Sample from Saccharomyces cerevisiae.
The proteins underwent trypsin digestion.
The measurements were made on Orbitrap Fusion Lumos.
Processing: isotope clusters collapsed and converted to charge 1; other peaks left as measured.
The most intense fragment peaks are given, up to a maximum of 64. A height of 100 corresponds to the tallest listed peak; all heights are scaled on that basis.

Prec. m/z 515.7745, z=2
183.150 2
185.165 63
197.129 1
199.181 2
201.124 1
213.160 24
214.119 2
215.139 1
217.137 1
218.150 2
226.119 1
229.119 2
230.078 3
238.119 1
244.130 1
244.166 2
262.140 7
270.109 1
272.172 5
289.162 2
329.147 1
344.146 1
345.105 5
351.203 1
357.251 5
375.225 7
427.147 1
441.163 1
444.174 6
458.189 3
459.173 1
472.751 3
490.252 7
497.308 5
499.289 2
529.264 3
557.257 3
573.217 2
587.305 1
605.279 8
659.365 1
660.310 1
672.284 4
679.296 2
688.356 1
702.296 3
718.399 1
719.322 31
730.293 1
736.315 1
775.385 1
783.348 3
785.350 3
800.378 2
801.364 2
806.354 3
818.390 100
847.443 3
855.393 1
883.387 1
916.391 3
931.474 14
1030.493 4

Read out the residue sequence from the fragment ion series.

The uncharged mass of the precursor at m/z 515.7745 (2+) is 1029.534 Da.

y series from the C-terminal end, starting value H2O + H+ (19.018):
y2 262.140: +243.122 = a gap (could be D + K, or R + S, in either order)
y3 375.225: +113.085 = L/I
y4 490.252: +115.027 = D
y5 605.279: +115.027 = D
y6 719.322: +114.043 = N
y7 818.390: +99.068 = V
y8 931.474: +113.084 = L/I
Last y ion to MH+: 99.07 = V

That gives VLVNDDL(243.122 Da); these steps do not settle the rest. Leu and Ile weigh the same, so both are written L.

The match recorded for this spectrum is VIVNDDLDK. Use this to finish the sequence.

- DK: calculated 243.122, observed 243.122
The whole peptide comes to 1029.534 Da, against 1029.534 measured.

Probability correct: 0.99
Peak identities: 818.390 = y(7), 185.165 = a(2), 719.322 = y(6), 213.160 = b(2), 931.474 = y(8), 605.279 = y(5), 490.252 = y(4), 262.140 = y(2), 375.225 = y(3), 444.174 = internal VNDD, 345.105 = internal NDD, 702.296 = y(6)-NH3, 458.189 = internal NDDL, 230.078 = internal ND, 801.364 = y(7)-NH3, 214.119 = internal VN, 800.378 = y(7)-H2O, 229.119 = internal DL, 459.173 = internal DDLD, 329.147 = internal VND, 201.124 = internal DL-CO, 344.146 = internal DDL, 244.130 = y(2)-H2O